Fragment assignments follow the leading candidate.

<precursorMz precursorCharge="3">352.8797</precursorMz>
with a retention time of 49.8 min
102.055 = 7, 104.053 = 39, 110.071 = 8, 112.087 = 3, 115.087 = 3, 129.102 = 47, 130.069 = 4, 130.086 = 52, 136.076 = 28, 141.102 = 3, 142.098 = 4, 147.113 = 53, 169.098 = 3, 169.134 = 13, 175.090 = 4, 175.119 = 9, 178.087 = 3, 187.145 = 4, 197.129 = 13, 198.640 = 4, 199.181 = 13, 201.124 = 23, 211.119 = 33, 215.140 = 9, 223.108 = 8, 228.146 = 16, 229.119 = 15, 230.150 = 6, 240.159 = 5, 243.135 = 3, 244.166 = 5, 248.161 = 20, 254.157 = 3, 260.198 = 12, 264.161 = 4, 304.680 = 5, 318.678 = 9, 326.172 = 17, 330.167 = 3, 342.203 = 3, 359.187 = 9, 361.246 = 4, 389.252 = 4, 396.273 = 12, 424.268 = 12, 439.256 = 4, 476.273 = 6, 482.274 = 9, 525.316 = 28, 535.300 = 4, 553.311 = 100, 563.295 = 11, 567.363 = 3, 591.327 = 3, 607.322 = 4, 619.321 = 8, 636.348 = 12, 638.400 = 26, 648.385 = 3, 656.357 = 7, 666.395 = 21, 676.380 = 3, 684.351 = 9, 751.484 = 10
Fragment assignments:
147.113	y_1
260.198	y_2
187.145	y_3(2+)
359.187	b_3
684.351	b_6
129.102	y_1-H2O
130.086	y_1-NH3
175.090	a_2
656.357	a_6
326.172	PVE internal
342.203	VEI internal
424.268	ARPV internal
439.256	PVEI internal
482.274	RPVE internal
102.055	Imm-E
104.053	Imm-M
112.087	Imm-R-NH3
Candidate peptides: {"MARPVEIIK": "possible, 50%", "MARPVEILK": "possible, 50%"}
Leucine and isoleucine cannot be told apart here.

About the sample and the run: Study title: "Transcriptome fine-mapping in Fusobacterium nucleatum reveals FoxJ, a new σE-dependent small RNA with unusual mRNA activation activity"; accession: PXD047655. Species: Fusobacterium nucleatum subsp. nucleatum ATCC 23726. Sample details: strain: ATCC 23726; material: cells; genome: NZ_CP028109.1. Digestion: trypsin. Data were collected with HCD fragmentation on Orbitrap Fusion.